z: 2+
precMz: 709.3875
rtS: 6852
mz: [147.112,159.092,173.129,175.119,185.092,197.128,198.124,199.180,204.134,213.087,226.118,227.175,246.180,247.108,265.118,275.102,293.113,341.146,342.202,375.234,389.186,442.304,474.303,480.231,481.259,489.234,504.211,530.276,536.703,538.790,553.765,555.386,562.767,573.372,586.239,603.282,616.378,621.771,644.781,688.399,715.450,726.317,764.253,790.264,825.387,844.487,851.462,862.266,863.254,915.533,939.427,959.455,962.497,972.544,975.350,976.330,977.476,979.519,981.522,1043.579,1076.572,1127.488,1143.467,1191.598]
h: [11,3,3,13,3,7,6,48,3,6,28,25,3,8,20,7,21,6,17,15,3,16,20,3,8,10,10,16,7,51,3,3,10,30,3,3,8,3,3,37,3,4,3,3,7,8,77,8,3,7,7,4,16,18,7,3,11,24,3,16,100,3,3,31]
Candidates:
#1 LLDPQYDVVSLR (prob. 98%)
Modifications: none; Monoisotopic mass: 1416.7613 Da; Explained intensity: 68%; Backbone bonds with an ion: 9 of 11; Precursor neutral mass: 1416.760 Da; Stretches of unproven order: S10-L11
Peaks accounted for: 175.119 = y1, 185.092 = internal DP-CO, 198.124 = internal PQ-CO, 199.180 = a2, 213.087 = internal DP, 226.118 = internal PQ, 227.175 = b2, 341.146 = internal DPQ, 342.202 = b3, 375.234 = y3, 474.303 = y4, 481.259 = y8-H2O^2, 504.211 = internal DPQY, 530.276 = y9-NH3^2, 538.790 = y9^2, 573.372 = y5, 688.399 = y6, 851.462 = y7, 962.497 = y8-NH3, 979.519 = y8, 1076.572 = y9, 1191.598 = y10
Probably co-isolated: FTQAGAEVSALLGR (2+, m/z 710.38): 616.378 = y6, 844.487 = y8, 972.544 = y10, 1043.579 = y11

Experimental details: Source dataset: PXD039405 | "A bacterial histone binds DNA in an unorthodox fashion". Recorded for this sample: organism: Bdellovibrio bacteriovorus; material: cells; extract: whole cell extract; method: Q Exactive, HCD, 120 min gradient. Digestion of the proteins employed trypsin. Spectra were acquired by HCD fragmentation.